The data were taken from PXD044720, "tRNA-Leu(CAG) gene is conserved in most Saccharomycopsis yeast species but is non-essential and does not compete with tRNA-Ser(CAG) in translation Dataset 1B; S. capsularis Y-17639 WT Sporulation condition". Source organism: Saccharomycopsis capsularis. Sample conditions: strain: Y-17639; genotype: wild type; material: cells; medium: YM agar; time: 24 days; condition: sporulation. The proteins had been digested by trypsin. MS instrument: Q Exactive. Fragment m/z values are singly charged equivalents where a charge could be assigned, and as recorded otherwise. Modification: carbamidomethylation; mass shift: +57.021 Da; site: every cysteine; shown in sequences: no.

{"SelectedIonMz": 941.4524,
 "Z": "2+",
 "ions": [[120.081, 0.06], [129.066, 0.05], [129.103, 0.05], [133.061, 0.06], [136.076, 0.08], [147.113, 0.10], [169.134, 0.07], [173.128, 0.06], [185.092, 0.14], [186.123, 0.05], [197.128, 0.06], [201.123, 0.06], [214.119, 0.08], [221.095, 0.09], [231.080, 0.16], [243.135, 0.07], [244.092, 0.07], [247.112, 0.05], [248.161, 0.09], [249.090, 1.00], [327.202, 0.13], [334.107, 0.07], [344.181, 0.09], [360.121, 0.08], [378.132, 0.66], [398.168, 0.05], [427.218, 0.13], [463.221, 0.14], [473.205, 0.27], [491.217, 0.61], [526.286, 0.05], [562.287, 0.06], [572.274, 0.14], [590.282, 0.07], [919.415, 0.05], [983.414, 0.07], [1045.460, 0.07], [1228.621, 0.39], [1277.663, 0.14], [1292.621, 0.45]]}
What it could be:
1) M(+15.99)TELVPVLSEAM(+15.99)WDTK [0.90]
PTMs: oxidation on M1 and oxidation on M12
Formula: C82H132N18O28S2
Calculated mass: 1880.8900 Da
Precursor error: +0.1 ppm
Backbone bonds with an ion: 7 of 15
Protein match: Translation elongation factor EF-3 (DASC09_002270, A0AAV5QDZ7)
Location: 169-184
Order taken from the database: M1-T2, P6-L8, S9-D14
Fragment annotation: 129.103 = y1-H2O, 147.113 = y1, 169.134 = internal VP-CO, 173.128 = internal LS-CO, 185.092 = b2-CH4SO, 197.128 = internal VP, 201.123 = internal LS, 221.095 = a2, 231.080 = b2-H2O, 243.135 = internal EL, 248.161 = y2, 249.090 = b2, 344.181 = internal TEL, 360.121 = b3-H2O, 378.132 = b3, 427.218 = b4-CH4SO, 463.221 = a4, 473.205 = b4-H2O, 491.217 = b4, 526.286 = b5-CH4SO, 562.287 = a5, 572.274 = b5-H2O, 590.282 = b5, 919.415 = y8-CH4SO, 983.414 = y8, 1228.621 = y11-CH4SO, 1292.621 = y11